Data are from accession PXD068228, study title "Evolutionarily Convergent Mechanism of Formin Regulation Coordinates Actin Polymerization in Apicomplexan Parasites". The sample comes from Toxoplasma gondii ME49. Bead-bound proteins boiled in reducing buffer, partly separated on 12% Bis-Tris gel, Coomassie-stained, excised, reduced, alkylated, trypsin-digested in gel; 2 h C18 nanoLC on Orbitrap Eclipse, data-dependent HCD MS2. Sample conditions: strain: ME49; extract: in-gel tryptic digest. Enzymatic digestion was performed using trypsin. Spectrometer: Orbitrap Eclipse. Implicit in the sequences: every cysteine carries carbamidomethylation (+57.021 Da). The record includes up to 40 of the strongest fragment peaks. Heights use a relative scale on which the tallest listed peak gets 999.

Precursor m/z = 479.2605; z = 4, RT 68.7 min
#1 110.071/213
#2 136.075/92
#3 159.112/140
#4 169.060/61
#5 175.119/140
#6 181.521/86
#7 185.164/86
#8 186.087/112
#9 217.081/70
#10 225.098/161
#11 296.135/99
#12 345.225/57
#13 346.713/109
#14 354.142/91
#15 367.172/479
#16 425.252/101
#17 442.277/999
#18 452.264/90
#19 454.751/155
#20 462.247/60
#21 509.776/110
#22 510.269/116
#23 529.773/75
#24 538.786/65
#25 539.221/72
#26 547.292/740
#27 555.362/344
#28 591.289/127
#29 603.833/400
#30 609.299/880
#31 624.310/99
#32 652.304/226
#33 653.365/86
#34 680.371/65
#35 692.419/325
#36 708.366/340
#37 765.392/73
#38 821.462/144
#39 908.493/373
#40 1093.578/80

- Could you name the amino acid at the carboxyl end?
  Arginine (R).

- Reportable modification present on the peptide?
  None to report.

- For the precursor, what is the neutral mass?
  1913.013 Da, calculated as (m/z − 1.00728) × 4.

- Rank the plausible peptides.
  HSAALEVLGQSEHLPGLR
Reliability: 99%

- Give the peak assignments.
  175.119 [y(1)], 345.225 [y(3)], 442.277 [y(4)], 555.362 [y(5)], 692.419 [y(6)], 346.713 [y(6)(2+)], 908.493 [y(8)], 454.751 [y(8)(2+)], 603.833 [y(11)(2+)], 653.365 [y(12)(2+)], 225.098 [b(2)], 296.135 [b(3)], 367.172 [b(4)], 609.299 [b(6)], 708.366 [b(7)], 547.292 [b(11)(2+)], 425.252 [y(4)-NH3], 509.776 [y(9)-H2O(2+)], 510.269 [y(9)-NH3(2+)], 462.247 [b(5)-H2O], 591.289 [b(6)-H2O], 680.371 [a(7)], 186.087 [internal GQ], 217.081 [internal SE], 354.142 [internal SEH], 110.071 [imm. H]

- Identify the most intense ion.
  m/z 442.277 is identified as y(4), representing the last 4 residues (PGLR), charge 1+.

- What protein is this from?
  Transmembrane protein (TGME49_311230, A0A125YPQ0), residues 4439 to 4456.